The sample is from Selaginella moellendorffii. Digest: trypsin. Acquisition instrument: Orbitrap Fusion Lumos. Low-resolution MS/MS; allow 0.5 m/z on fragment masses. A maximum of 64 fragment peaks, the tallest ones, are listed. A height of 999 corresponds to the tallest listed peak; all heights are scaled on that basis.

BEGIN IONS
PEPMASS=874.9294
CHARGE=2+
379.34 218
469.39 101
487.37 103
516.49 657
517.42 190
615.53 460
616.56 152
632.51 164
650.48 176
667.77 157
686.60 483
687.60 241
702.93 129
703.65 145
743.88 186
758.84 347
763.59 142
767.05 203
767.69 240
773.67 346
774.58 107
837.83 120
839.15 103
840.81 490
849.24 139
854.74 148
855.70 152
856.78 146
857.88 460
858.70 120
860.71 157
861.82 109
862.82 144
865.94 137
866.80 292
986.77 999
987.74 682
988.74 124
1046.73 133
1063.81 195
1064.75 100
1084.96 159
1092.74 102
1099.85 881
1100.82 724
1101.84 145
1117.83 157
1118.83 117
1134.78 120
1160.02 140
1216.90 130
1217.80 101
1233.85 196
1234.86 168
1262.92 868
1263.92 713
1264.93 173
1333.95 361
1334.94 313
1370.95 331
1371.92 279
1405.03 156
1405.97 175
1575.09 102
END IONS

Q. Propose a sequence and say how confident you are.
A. SEQAAYLNWAVHGFR [confident, 99%]

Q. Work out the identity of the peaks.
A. {"y3+": 379.34, "b5-H2O+": 469.39, "b5+": 487.37, "y4+": 516.49, "y4+ 13C": 517.42, "y5+": 615.53, "y5+ 13C": 616.56, "b6-H2O+": 632.51, "b6+": 650.48, "y11++": 667.77, "y6+": 686.60, "y6+ 13C": 687.60, "b7+": 763.59, "y13++": 767.05, "y7-H2O+": 854.74, "y7-NH3+": 855.70, "b8-NH3+": 860.71, "b8-NH3+ 13C": 861.82, "y8+": 986.77, "y8+ 13C": 987.74, "b9-NH3+": 1046.73, "b9+": 1063.81, "b9+ 13C": 1064.75, "y9+": 1099.85, "y9+ 13C": 1100.82, "b10-NH3+": 1117.83, "b10-NH3+ 13C": 1118.83, "b10+": 1134.78, "b11-NH3+": 1216.90, "b11-NH3+ 13C": 1217.80, "b11+": 1233.85, "b11+ 13C": 1234.86, "y10+": 1262.92, "y10+ 13C": 1263.92, "y11+": 1333.95, "y11+ 13C": 1334.94, "b12+": 1370.95, "b12+ 13C": 1371.92, "y12+": 1405.03, "b14+": 1575.09}